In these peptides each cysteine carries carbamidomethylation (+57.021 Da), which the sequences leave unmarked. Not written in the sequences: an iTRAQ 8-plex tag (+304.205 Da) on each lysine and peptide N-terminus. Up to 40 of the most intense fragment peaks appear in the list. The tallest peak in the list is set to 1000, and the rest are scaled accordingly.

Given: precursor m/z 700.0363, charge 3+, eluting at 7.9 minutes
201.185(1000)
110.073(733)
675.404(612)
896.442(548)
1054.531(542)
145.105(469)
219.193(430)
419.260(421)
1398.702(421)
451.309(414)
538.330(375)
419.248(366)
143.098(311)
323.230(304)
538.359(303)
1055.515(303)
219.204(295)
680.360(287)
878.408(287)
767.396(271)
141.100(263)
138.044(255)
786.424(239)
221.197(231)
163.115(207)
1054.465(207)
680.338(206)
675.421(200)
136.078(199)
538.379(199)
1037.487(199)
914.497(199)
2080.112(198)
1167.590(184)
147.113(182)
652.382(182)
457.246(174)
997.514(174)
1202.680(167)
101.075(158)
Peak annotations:
* 538.359 = y2
* 675.404 = y3
* 1202.680 = y8
* 419.260 = b1
* 680.360 = b3
* 767.396 = b4
* 896.442 = b5
* 1054.531 = b7
* 1167.590 = b8
* 914.497 = y5-NH3
* 1037.487 = b7-NH3
* 538.330 = a2
* 652.382 = a3
* 110.073 = imm. H
Potential peptides:
- NFNSETGLQQHSK (prob. 99%)
Elemental formula: C76[13C]14H144N26[15N]2O29 | Theoretical neutral mass: 2097.1064 Da | Mass error: -9.2 ppm | Explained intensity: 40% | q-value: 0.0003 | Precursor neutral mass: 2097.087 Da | Residues the ladder does not order: F2-N3, T6-G7, S12-K13

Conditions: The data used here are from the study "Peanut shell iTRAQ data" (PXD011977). The analysed material came from Arachis hypogaea. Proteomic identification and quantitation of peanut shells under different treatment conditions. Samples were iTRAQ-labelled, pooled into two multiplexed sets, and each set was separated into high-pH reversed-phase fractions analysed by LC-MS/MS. The enzyme used for digestion was trypsin. Tandem mass spectra were obtained on TripleTOF 5600.